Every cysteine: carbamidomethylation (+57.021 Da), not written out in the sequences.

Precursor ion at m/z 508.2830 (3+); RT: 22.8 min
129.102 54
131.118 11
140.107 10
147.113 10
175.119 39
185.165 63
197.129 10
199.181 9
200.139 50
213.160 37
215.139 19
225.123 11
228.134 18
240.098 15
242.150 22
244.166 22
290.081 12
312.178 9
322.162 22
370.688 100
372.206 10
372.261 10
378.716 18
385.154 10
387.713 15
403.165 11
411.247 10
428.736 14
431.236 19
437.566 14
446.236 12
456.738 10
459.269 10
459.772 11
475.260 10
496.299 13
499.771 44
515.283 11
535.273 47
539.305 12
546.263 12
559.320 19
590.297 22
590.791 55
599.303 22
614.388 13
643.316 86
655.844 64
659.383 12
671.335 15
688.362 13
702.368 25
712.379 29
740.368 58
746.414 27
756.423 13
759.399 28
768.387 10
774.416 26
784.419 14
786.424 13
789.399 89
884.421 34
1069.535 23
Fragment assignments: 655.844 y11++; 185.165 a2; 590.791 y10-NH3++; 535.273 y9++; 175.119 y1; 213.160 b2; 884.421 y7; 712.379 y5; 1069.535 y9; 599.303 y10++; 590.297 y10-H2O++; 437.566 y11+++; 496.299 y3; 475.260 y12+++
Peptide: VLLQGKGDSEHK[Propionyl]R [fair]
Measured neutral mass: 1521.827 Da

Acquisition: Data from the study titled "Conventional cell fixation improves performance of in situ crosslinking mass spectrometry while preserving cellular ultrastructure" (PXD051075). The study covers Escherichia coli and Homo sapiens. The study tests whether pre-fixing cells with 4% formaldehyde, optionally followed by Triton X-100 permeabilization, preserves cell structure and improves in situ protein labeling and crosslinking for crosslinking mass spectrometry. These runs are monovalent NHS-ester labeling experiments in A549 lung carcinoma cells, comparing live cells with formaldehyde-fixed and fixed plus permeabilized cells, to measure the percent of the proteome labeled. Live, formaldehyde-fixed or fixed+permeabilized A549 cells labeled with 1 mM NHS ester for 30 min, Tris-quenched, formaldehyde reversed by boiling, SP3 cleanup, trypsin digest, C18 ZipTip; nanoLC C18 50 cm, Orbitrap Eclipse DDA stepped HCD. Conditions of this sample: strain: A549; material: cells; treatment: no fixation; dose: 1 mM labeling reagent; time: 30 min labeling; medium: Ham's F-12K with 10% FBS. Proteolytic enzyme: trypsin. Mass spectrometer: Orbitrap Eclipse. Fragmentation method: HCD.